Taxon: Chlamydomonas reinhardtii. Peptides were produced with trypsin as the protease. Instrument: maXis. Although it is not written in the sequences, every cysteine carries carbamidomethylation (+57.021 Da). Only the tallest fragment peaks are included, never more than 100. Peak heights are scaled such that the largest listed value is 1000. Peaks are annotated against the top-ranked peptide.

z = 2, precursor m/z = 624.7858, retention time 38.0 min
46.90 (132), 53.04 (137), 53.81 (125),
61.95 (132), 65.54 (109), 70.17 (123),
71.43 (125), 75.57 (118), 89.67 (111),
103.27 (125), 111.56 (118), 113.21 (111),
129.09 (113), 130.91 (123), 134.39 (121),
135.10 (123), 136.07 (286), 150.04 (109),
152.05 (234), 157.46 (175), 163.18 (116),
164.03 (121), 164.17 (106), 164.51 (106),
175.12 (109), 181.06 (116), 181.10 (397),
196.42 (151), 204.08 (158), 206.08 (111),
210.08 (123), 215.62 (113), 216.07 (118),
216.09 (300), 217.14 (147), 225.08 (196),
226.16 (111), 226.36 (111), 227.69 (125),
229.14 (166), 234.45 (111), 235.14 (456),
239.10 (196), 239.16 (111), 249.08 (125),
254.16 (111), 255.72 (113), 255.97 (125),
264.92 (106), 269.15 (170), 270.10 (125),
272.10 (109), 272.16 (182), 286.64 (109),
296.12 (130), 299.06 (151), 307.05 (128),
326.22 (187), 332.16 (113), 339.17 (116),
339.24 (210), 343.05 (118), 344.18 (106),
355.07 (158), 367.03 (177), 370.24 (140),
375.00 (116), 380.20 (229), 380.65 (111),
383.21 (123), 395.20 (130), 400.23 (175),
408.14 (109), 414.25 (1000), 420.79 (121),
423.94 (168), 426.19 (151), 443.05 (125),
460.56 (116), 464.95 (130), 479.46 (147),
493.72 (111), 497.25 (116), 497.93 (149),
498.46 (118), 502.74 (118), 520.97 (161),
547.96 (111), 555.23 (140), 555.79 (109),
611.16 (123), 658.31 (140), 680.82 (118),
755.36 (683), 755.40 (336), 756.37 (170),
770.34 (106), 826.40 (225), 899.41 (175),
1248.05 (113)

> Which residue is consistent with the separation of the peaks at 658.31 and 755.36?
The residue mass of proline (P) is 97.05, which matches the gap of 97.05.

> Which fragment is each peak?
175.12 -> y1 | 658.31 -> y6 | 755.36 -> y7 | 826.40 -> y8 | 493.72 -> y9 2+ | 235.14 -> a2 | 136.07 -> imm(Y)

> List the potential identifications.
VYCAPEDPAAR (confidence 0.99)